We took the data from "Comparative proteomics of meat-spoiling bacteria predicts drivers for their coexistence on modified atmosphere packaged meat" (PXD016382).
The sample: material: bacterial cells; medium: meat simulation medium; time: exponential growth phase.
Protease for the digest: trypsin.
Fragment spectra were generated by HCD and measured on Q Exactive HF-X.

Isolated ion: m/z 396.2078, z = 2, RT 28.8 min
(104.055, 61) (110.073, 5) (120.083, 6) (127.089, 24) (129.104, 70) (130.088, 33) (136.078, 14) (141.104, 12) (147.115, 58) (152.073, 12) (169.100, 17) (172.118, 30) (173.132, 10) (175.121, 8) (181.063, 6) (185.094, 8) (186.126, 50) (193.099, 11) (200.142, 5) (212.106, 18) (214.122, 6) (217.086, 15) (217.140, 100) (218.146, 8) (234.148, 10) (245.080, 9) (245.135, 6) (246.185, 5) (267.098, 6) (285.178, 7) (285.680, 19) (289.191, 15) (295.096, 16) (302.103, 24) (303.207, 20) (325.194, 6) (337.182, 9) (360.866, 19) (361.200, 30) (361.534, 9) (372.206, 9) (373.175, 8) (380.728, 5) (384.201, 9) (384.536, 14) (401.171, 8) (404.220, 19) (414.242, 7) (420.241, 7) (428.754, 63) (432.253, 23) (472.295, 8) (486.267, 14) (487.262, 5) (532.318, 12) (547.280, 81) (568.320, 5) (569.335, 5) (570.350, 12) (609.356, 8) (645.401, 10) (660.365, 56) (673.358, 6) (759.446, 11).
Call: MIDEGVK
Confidence: 99%
Modified residues: none | Chemical formula: C33H58N8O12S | Precursor mass error: +14.6 ppm | Intensity explained: 46%
Assignments:
| m/z | ion |
|---|---|
| 104.055 | Imm-M |
| 129.104 | y1-18 |
| 130.088 | y1-17 |
| 147.115 | y1 |
| 217.140 | a2 |
| 245.135 | b2 |
| 246.185 | y2 |
| 302.103 | int(DEG) |
| 303.207 | y3 |
| 401.171 | int(DEGV) |
| 414.242 | y4-18 |
| 432.253 | y4 |
| 547.280 | y5 |
| 660.365 | y6 |
Looks chimeric with: NVDPNLKDAAK, charge 3, m/z 395.55; its peaks: b2 214.122, y3 289.191, y4 404.220, y5 532.318, y6 645.401, y7 759.446